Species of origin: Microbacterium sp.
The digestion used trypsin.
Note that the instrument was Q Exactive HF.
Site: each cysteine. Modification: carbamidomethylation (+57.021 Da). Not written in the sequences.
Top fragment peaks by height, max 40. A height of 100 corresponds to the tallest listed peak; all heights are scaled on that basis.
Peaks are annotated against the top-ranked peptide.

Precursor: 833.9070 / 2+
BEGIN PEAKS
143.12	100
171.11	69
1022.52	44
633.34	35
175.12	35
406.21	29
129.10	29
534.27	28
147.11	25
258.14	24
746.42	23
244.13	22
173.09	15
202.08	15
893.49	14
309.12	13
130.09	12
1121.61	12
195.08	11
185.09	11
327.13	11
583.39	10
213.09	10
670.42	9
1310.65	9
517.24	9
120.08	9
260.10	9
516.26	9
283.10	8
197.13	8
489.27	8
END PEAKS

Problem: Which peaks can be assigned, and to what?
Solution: 147.11 (y1 +K), 406.21 (y3 +MQ), 534.27 (y4 +Q), 633.34 (y5 +V), 746.42 (y6 +L), 893.49 (y7 +F), 129.10 (y1-H2O), 130.09 (y1-NH3), 258.14 (y2-NH3), 516.26 (y4-H2O), 517.24 (y4-NH3), 213.09 (b2-H2O), 327.13 (b3-H2O), 202.08 (internal-NS), 260.10 (internal-QM), 489.27 (internal-VEFL), 120.08 (imm. F)

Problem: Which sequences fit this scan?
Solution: ETNSNVEFLVQMQK - near certain